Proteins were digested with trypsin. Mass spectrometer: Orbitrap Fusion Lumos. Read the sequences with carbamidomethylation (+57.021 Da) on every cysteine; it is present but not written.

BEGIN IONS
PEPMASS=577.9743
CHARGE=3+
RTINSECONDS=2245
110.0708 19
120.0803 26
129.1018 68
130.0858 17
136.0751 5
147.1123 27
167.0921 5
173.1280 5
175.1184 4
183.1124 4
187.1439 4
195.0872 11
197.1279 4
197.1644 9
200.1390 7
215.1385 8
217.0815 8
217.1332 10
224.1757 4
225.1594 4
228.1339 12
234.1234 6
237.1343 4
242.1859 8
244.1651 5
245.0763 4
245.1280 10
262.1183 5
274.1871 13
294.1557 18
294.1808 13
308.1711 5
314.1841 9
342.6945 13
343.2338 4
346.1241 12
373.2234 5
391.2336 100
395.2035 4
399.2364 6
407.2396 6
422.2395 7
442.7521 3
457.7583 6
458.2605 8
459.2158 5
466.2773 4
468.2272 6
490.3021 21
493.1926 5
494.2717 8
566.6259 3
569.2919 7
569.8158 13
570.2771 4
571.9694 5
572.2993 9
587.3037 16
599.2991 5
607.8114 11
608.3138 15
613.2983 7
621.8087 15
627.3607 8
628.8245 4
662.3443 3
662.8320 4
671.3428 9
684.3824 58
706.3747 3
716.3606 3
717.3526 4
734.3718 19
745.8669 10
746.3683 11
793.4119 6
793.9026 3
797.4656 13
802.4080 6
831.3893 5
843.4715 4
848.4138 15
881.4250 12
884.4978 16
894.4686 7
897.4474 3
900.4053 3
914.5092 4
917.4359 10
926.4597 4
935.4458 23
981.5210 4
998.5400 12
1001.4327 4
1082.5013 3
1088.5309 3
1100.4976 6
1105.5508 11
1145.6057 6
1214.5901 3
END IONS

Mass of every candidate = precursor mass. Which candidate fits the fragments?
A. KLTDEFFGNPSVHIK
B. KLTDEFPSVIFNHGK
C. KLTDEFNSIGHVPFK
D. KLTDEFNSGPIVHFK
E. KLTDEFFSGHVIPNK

Chosen: C (KLTDEFNSIGHVPFK).

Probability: 0.99
Marked peaks: immonium H 110.0708, immonium F 120.0803, y1-H2O 129.1018, y1-NH3 130.0858, y1 147.1123, int GH-CO 167.0921, int LT-CO 187.1439, int GH 195.0872, int VP 197.1279, int LT 215.1385, int TD 217.0815, int PF-CO 217.1332, b2-H2O 224.1757, b2-NH3 225.1594, int FN-CO 234.1234, int HV 237.1343, b2 242.1859, int DE 245.0763, int PF 245.1280, int FN 262.1183, b5^2 294.1557, y2 294.1808, int IGH 308.1711, y5^2 314.1841, y6^2 342.6945, b3 343.2338, int TDE 346.1241, y3-H2O 373.2234, y3 391.2336, int SIGH 395.2035, y7^2 399.2364, int IGHV 407.2396, y8^2 442.7521, b4 458.2605, b8^2 468.2272, y4 490.3021, int TDEF 493.1926, b5-H2O 569.2919, b5-NH3 570.2771, precursor-H2O^3 571.9694, precursor-NH3^3 572.2993, b5 587.3037, b11-NH3^2 613.2983, b11^2 621.8087, y5 627.3607, y11-H2O^2 628.8245, b12-H2O^2 662.3443, b12-NH3^2 662.8320, b12^2 671.3428, y6 684.3824, a6 706.3747, b6-H2O 716.3606, b6 734.3718, y13^2 745.8669, y13^2 13C 746.3683, y14-NH3^2 793.9026, y7 797.4656, y14^2 802.4080, b7-NH3 831.3893, b7 848.4138, y8 884.4978, b8-H2O 917.4359, b8 935.4458, y9-NH3 981.5210, y9 998.5400, b10-NH3 1088.5309, b10 1105.5508, y10 1145.6057